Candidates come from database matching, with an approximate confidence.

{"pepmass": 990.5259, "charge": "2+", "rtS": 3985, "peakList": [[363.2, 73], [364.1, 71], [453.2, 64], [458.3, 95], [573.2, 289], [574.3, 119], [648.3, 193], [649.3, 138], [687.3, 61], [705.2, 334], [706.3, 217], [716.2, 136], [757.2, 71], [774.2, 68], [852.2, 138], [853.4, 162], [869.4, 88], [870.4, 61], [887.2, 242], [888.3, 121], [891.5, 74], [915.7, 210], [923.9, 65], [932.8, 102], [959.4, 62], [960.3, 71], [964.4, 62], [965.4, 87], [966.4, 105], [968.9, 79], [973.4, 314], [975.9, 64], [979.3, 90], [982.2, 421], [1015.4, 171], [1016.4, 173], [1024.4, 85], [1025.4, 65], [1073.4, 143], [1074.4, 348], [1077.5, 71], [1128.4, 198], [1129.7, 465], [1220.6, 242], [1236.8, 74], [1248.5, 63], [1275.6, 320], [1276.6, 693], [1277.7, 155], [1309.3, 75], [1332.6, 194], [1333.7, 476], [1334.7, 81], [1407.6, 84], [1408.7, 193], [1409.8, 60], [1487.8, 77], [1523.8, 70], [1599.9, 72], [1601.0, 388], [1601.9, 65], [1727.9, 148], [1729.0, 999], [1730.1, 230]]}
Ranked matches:
- [+229.1629]-LDDNSIQLFGPGIQPH, probability 0.99
PTMs: a TMT 6/10/11-plex tag on the N-terminus; Formula: C86[13C]4H139N22[15N]O27; Calculated monoisotopic mass: 1979.0315 Da; Precursor mass error: +2.9 ppm; Share of listed intensity explained: 36%; Cleavages seen: 9 of 15; Protein's organism: Homo sapiens; Measured neutral mass: 1979.037 Da
Identified fragments: 648.3 -> y6+, 705.2 -> y7+, 852.2 -> y8+, 965.4 -> y9+, 1407.6 -> y13+, 458.3 -> b2+, 573.2 -> b3+, 774.2 -> b5+, 1015.4 -> b7+, 1128.4 -> b8+, 1275.6 -> b9+, 1332.6 -> b10+, 1599.9 -> b13+, 1727.9 -> b14+, 363.2 -> y3-H2O+, 1276.6 -> y12-NH3+, 757.2 -> b5-NH3+, 869.4 -> b6-H2O+, 982.2 -> prec-NH3++, 574.3 -> b3+ isotope, 1277.7 -> y12-NH3+ isotope

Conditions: The sample under study is from Homo sapiens. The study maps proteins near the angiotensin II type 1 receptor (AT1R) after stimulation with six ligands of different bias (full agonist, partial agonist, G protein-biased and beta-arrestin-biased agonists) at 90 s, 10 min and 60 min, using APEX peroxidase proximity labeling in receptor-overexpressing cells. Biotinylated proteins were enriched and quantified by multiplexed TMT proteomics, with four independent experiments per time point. The sample: material: cells (streptavidin-enriched proximity-labeled proteins); genotype: doxycycline-inducible AT1R-APEX overexpression; extract: biotin-streptavidin enrichment; method: TMT multiplexed labeling, Orbitrap. Proteins were cut into peptides with trypsin. Ions fragmented via CID. Expect fragment mass errors of up to 0.5 m/z.